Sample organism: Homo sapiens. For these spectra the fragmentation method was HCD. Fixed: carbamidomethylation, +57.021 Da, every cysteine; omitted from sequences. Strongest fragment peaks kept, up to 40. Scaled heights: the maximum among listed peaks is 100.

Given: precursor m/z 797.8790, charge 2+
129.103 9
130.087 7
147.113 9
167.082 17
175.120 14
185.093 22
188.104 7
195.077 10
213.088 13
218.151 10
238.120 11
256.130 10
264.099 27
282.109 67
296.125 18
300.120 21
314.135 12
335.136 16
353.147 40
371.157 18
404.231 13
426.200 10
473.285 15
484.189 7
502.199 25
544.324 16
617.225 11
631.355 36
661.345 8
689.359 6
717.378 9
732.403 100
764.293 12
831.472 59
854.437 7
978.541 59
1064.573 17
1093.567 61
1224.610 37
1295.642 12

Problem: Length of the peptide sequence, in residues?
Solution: The peptide has 15 residues.

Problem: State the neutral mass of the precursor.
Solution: Evaluating 2 × (m/z − 1.00728) gives 1593.743 Da.

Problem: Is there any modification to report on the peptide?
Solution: The answer is no.

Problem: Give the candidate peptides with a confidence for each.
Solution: DPSAMDFVTSAANLR (99%)

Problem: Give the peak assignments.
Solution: 175.12 [y1]; 185.09 [a2]; 195.08 [b2-18]; 213.09 [b2]; 238.12 [int. PSA-18]; 256.13 [int. PSA]; 282.11 [b3-18]; 300.12 [b3]; 353.15 [b4-18]; 371.16 [b4]; 473.29 [y4]; 484.19 [b5-18]; 502.20 [b5]; 544.32 [y5]; 617.23 [b6]; 631.36 [y6]; 732.40 [y7]; 764.29 [b7]; 831.47 [y8]; 978.54 [y9]; 1093.57 [y10]; 1224.61 [y11]; 1295.64 [y12]

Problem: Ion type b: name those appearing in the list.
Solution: b2, b3, b4, b5, b6 and b7.

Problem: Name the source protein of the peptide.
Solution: SUMO-activating enzyme subunit 2 (UBA2, Q9UBT2), residues 348 to 362.

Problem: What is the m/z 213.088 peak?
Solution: Identity of m/z 213.088: b2 - the first 2 residues (DP), charge 1+.